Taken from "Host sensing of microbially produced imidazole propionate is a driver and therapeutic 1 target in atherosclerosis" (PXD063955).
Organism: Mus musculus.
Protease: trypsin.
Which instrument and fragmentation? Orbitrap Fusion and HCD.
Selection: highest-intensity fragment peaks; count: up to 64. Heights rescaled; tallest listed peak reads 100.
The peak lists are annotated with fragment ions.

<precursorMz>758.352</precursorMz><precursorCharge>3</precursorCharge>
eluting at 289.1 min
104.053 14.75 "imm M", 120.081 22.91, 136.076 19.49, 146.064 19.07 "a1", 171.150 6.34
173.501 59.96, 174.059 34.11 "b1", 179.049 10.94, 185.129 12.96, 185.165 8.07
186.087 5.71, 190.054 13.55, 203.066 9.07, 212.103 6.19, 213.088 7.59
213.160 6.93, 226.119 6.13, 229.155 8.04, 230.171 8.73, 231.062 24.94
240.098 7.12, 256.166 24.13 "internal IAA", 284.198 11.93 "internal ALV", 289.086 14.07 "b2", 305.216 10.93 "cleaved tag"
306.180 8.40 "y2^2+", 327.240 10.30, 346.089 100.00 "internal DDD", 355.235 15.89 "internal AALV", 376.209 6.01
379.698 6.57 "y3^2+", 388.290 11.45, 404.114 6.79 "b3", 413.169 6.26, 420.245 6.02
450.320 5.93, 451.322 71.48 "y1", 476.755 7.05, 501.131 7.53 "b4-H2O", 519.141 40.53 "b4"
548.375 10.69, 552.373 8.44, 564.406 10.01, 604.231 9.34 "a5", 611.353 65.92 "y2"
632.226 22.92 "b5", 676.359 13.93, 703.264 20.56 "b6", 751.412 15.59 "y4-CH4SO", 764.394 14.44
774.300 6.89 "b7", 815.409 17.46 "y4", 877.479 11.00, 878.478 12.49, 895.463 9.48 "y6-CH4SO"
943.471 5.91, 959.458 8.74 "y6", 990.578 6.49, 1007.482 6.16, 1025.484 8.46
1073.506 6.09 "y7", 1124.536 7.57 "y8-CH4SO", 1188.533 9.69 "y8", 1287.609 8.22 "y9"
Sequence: (ac)-MDDDIAALVVDNGSGM(ox)C(cam)K(tmtpro) [firm]
PTMs: acetylation on the N-terminus, oxidation on M16, carbamidomethylation on C17 and a TMTpro tag on K18 | Elemental formula: C86[13C]7H154N22[15N]2O35S3 | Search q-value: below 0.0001 | Protein: Actin, cytoplasmic 1 (Actb, P60710) | Protein positions: 1-18 | Species: Mus musculus | Measured neutral mass: 2272.034 Da | Order not shown by the fragments: L8-V9, G13-S14